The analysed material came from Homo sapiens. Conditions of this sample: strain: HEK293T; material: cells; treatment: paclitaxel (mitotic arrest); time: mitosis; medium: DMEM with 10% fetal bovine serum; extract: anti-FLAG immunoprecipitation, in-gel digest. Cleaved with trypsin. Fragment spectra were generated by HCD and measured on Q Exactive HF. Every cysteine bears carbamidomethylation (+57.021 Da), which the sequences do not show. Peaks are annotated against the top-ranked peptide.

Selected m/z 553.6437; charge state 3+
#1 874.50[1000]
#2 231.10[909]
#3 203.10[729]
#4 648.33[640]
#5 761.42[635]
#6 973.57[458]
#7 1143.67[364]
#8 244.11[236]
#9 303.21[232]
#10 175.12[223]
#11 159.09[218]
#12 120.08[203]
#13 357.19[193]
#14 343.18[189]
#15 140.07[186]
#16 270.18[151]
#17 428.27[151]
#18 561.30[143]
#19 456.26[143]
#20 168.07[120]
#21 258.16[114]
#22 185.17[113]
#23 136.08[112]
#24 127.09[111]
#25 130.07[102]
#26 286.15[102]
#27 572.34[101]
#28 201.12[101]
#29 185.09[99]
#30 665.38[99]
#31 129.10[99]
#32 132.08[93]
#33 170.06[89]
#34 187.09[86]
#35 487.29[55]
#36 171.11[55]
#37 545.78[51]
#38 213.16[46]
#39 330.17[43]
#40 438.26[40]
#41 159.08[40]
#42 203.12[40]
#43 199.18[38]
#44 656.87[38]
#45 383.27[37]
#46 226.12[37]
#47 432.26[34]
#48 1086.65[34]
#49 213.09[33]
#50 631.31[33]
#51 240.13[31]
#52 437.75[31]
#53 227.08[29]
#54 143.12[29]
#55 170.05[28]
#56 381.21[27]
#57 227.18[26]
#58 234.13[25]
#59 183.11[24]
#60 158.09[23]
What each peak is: 175.12 y1 +R, 303.21 y2 +K, 432.26 y3 +E, 561.30 y4 +E, 648.33 y5 +S, 761.42 y6 +L, 381.21 y6²⁺, 874.50 y7 +L, 437.75 y7²⁺, 973.57 y8 +V, 487.29 y8²⁺, 1086.65 y9 +L, 1143.67 y10 +G, 572.34 y10²⁺, 665.38 y11²⁺ +W, 231.10 b2 +TE, 330.17 b3 +V, 158.09 y1-NH3, 631.31 y5-NH3, 656.87 y11-NH3²⁺, 213.09 b2-H2O, 203.10 a2, 143.12 internal GL-CO, 171.11 internal GL, 183.11 internal LS-H2O, 185.17 internal LV-CO, 199.18 internal LL-CO, 201.12 internal LS, 213.16 internal LV, 227.18 internal LL, 244.11 internal WG, 258.16 internal VW-CO, 270.18 internal GLV, 286.15 internal VW, 343.18 internal VWG, 357.19 internal WGL, 383.27 internal GLVL, 456.26 internal VWGL, 159.09 W immonium
Rank 1: TEVWGLVLLSEEKR
Estimated confidence: very strong, 99%
PTMs: none | Monoisotopic mass: 1657.9039 Da | Precursor mass error: +3.2 ppm | From protein: WD repeat-containing protein 3 (WDR3, Q9UNX4) | Location: 192-205 | Order not shown by the fragments: T1-E2